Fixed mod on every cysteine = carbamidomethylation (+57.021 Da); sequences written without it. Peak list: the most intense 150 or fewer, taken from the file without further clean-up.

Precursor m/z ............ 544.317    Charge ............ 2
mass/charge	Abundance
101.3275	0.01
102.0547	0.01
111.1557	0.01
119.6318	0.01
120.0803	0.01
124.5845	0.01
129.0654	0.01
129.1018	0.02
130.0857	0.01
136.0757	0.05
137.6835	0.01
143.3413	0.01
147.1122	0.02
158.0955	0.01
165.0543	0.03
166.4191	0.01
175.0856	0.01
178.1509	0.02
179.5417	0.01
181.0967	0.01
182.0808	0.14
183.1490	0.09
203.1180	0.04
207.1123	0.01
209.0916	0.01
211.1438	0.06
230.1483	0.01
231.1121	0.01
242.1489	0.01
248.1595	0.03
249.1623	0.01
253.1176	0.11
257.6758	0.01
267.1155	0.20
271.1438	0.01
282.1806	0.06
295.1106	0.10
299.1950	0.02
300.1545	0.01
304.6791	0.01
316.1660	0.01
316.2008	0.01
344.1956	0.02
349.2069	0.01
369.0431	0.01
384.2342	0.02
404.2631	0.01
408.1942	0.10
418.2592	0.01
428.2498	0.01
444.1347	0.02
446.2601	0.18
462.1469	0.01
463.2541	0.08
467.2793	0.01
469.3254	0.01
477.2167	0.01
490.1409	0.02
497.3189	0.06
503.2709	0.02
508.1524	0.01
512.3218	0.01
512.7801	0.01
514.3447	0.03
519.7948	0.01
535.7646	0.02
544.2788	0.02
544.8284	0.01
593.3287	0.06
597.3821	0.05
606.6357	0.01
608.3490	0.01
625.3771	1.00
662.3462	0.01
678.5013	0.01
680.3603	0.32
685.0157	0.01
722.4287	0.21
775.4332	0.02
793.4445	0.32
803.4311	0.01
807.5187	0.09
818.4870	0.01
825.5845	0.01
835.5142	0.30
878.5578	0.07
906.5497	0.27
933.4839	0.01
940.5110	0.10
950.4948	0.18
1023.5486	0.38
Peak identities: y1 = 182.0808, y2 = 253.1176, y4 = 463.2541, b3 = 384.2342, b4 = 497.3189, b5 = 625.3771, b6 = 722.4287, b7 = 835.5142, b7 2+ = 418.2592, b8 = 906.5497, b5-NH3 = 608.3490, b5-NH3 2+ = 304.6791, b7-NH3 = 818.4870, a4 = 469.3254, a5 = 597.3821, a7 = 807.5187, a8 = 878.5578, int. PL-CO = 183.1490, int. PL = 211.1438, int. LQ = 242.1489, int. PLA = 282.1806, Imm-Y = 136.0757
Peptide call: RLNLQPLAY, high
Matched intensity: 50%; Cleavages seen: 6 of 8; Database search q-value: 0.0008

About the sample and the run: This one is from Homo sapiens. Experimental condition: strain: Jurkat; material: cells; health: T-cell acute lymphoblastic leukemia; treatment: lysis with Triton X-100; dose: 0.113% (w/v); detergent concentration: high relative to critical micelle concentration; extract: HLA class I immunoprecipitation (W6/32); fraction: pooled odd fractions. Which protease was used? None; the peptides were measured undigested. The instrument was Orbitrap Fusion Lumos.